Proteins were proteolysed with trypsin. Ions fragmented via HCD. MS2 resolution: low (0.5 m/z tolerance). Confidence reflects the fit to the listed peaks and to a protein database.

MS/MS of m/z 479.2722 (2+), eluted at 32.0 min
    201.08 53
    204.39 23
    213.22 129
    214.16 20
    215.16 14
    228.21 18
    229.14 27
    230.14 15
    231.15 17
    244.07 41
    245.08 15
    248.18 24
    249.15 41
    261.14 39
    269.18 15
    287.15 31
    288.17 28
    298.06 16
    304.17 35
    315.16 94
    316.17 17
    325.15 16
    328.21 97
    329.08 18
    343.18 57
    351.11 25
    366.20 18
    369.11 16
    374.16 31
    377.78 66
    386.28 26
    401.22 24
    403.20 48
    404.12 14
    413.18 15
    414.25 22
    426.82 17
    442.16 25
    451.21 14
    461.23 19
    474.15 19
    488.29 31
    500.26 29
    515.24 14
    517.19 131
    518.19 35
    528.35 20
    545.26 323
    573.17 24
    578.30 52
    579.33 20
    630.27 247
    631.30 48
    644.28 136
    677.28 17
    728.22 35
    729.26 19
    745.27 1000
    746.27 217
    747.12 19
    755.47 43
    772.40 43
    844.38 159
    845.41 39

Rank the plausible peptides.
LVDLNVER [0.99]

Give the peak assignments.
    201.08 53 ?
    204.39 23 ?
    213.22 129 b2
    214.16 20 ?
    215.16 14 ?
    228.21 18 ?
    229.14 27 ?
    230.14 15 ?
    231.15 17 ?
    244.07 41 ?
    245.08 15 ?
    248.18 24 ?
    249.15 41 ?
    261.14 39 ?
    269.18 15 ?
    287.15 31 y2-NH3
    288.17 28 ?
    298.06 16 ?
    304.17 35 y2
    315.16 94 ?
    316.17 17 ?
    325.15 16 ?
    328.21 97 b3
    329.08 18 ?
    343.18 57 ?
    351.11 25 ?
    366.20 18 ?
    369.11 16 ?
    374.16 31 ?
    377.78 66 ?
    386.28 26 ?
    401.22 24 ?
    403.20 48 y3
    404.12 14 y3+i
    413.18 15 ?
    414.25 22 ?
    426.82 17 ?
    442.16 25 ?
    451.21 14 ?
    461.23 19 ?
    474.15 19 ?
    488.29 31 ?
    500.26 29 y4-NH3
    515.24 14 ?
    517.19 131 y4
    518.19 35 y4+i
    528.35 20 ?
    545.26 323 ?
    573.17 24 ?
    578.30 52 ?
    579.33 20 ?
    630.27 247 y5
    631.30 48 y5+i
    644.28 136 ?
    677.28 17 ?
    728.22 35 y6-NH3
    729.26 19 y6-NH3+i
    745.27 1000 y6
    746.27 217 y6+i
    747.12 19 ?
    755.47 43 ?
    772.40 43 ?
    844.38 159 y7
    845.41 39 y7+i